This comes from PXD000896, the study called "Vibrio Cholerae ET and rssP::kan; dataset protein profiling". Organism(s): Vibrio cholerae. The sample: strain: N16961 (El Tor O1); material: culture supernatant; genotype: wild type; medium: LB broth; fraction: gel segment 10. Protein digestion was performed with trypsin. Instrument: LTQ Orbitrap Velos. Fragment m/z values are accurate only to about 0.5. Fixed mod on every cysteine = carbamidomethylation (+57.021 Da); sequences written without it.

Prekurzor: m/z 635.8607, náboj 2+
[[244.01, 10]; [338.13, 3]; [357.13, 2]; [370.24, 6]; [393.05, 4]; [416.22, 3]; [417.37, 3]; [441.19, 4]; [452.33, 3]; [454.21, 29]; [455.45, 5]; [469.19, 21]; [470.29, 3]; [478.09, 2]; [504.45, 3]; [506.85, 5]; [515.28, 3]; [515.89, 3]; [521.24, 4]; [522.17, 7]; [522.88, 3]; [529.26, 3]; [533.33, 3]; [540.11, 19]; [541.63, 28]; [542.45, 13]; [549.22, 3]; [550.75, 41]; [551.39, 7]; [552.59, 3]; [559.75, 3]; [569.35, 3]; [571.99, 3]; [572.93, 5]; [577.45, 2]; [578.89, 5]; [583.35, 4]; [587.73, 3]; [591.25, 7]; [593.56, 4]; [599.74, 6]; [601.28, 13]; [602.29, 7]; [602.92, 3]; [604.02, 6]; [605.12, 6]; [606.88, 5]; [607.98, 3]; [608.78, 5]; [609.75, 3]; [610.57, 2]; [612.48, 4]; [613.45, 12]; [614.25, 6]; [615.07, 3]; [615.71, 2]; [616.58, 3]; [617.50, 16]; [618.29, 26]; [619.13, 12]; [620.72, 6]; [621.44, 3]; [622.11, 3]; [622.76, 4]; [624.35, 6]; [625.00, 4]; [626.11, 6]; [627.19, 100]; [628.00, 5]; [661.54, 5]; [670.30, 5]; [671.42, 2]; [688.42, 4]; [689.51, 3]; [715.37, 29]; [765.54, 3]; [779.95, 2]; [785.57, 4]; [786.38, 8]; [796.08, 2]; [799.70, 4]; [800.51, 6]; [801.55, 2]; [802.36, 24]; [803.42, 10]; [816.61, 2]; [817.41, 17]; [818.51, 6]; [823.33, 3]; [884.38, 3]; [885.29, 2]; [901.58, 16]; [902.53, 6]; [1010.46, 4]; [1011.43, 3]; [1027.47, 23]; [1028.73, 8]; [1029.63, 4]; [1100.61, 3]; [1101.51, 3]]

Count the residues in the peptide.
The peptide is 12 residues long.

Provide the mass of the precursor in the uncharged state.
It comes to 1269.707 Da, via (m/z − 1.00728) × 2.

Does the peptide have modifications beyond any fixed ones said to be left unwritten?
No, nothing to report.

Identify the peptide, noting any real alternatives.
AVAQVNSFPLPK
Reliability: almost certain
Could also be: none

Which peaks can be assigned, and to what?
{"244.01": "y2", "357.13": "y3", "441.19": "a5", "454.21": "y4", "469.19": "b5", "470.29": "b5 isotope", "550.75": "y10^2+", "601.28": "y5", "602.29": "y5 isotope", "627.19": "parent-H2O^2+", "688.42": "y6", "802.36": "y7", "803.42": "y7 isotope", "817.41": "b8", "818.51": "b8 isotope", "884.38": "y8-NH3", "885.29": "y8-NH3 isotope", "901.58": "y8", "902.53": "y8 isotope", "1010.46": "b10-NH3", "1027.47": "b10", "1100.61": "y10"}